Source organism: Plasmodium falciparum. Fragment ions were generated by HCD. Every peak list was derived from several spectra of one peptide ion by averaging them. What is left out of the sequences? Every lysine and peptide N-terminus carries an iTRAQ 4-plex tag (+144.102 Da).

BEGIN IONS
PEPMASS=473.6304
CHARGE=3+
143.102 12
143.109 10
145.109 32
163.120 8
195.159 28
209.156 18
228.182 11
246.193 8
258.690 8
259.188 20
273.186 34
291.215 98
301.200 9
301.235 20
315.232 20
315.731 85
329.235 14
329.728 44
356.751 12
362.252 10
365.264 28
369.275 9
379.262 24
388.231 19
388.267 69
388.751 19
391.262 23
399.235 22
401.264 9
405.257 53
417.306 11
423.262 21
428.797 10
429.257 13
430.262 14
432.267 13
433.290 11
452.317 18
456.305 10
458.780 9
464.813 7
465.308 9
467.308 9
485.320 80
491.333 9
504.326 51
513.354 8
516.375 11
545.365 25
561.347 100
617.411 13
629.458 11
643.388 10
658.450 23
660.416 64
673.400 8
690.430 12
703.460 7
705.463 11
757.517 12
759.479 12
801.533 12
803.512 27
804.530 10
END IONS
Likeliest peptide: KVIM[Oxidation]SAPPK
Reliability: 0.99
Monoisotopic mass: 1417.8692 Da
Bonds covered: 8 of 8
Residues the ladder does not order: none
Assigned peaks: 291.22 y1, 388.27 y2, 485.32 y3, 643.39 y5, 417.31 b1, 209.16 b1^2, 516.38 b2, 258.69 b2^2, 629.46 b3, 315.23 b3^2, 388.75 b4^2, 432.27 b5^2, 467.31 y3-H2O, 423.26 b5-H2O^2, 458.78 b6-H2O^2, 145.11 whole tag